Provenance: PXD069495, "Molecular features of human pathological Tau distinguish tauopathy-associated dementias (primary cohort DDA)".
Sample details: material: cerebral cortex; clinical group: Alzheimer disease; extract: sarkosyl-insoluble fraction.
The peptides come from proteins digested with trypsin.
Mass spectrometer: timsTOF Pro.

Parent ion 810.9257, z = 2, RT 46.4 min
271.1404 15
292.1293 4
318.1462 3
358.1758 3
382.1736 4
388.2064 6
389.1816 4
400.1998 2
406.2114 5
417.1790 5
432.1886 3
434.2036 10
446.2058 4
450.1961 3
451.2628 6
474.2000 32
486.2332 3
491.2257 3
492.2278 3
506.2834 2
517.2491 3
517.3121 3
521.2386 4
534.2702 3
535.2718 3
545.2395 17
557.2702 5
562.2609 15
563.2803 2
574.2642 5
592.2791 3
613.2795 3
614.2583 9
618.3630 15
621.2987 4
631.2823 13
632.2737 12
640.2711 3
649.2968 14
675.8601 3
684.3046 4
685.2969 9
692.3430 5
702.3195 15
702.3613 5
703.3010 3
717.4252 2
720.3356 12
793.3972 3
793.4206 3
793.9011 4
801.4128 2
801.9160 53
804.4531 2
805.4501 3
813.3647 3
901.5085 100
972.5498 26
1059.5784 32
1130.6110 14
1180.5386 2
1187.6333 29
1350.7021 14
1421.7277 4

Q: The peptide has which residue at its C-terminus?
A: Arginine [R].

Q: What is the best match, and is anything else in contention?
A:
1. QAAYGASAPSVTSAALR 0.99

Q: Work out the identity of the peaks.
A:
271.1404  b3
292.1293  int AYG
406.2114  a4
417.1790  b4-NH3
434.2036  b4
451.2628  y9²⁺
474.2000  b5-NH3
491.2257  b5
517.3121  y5
534.2702  a6
545.2395  b6-NH3
562.2609  b6
618.3630  y6
621.2987  a7
631.2823  b7-H2O
632.2737  b7-NH3
649.2968  b7
675.8601  y14²⁺
702.3195  b8-H2O
702.3613  y15-H2O²⁺
703.3010  b8-NH3
717.4252  y7
720.3356  b8
801.9160  parent-H2O²⁺
804.4531  y8
901.5085  y9
972.5498  y10
1059.5784  y11
1130.6110  y12
1187.6333  y13
1350.7021  y14
1421.7277  y15

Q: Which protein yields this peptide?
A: Aflatoxin B1 aldehyde reductase member 2 (AKR7A2, O43488), residues 281 to 297.